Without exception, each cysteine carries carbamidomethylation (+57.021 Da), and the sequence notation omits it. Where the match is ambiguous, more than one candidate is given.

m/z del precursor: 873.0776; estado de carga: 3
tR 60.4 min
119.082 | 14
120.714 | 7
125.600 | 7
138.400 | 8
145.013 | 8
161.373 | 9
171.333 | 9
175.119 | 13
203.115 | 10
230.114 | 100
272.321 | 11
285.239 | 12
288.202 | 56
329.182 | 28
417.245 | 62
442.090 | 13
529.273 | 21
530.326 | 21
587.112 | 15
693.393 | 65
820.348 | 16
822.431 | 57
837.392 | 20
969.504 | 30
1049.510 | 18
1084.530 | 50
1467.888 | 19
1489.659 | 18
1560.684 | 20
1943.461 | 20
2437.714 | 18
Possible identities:
  TQVAADWTALAEEM[Oxidation]DFEYLEIR, almost certain, 99%
Modified residues: oxidation on M14
Theoretical neutral mass: 2616.2054 Da
Mass error: +2.1 ppm
Matched intensity: 70%
Protein: Myeloid differentiation primary response protein MyD88 (MYD88, Q99836)
Protein's organism: Homo sapiens
Measured neutral mass: 2616.211 Da
Order not shown by the fragments: T1-Q2, A4-A9, E12-M14
Fragment ions:
119.082 | 14 "n/a"
120.714 | 7 "n/a"
125.600 | 7 "n/a"
138.400 | 8 "n/a"
145.013 | 8 "n/a"
161.373 | 9 "n/a"
171.333 | 9 "n/a"
175.119 | 13 "y1"
203.115 | 10 "n/a"
230.114 | 100 "b2"
272.321 | 11 "n/a"
285.239 | 12 "n/a"
288.202 | 56 "y2"
329.182 | 28 "b3"
417.245 | 62 "y3"
442.090 | 13 "n/a"
529.273 | 21 "n/a"
530.326 | 21 "y4"
587.112 | 15 "n/a"
693.393 | 65 "y5"
820.348 | 16 "n/a"
822.431 | 57 "y6"
837.392 | 20 "y13 2+"
969.504 | 30 "y7"
1049.510 | 18 "n/a"
1084.530 | 50 "y8"
1467.888 | 19 "n/a"
1489.659 | 18 "y11"
1560.684 | 20 "y12"
1943.461 | 20 "n/a"
2437.714 | 18 "n/a"

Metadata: The specimen is from Homo sapiens. Proteins were proteolysed with trypsin. Fragmentation was carried out by HCD.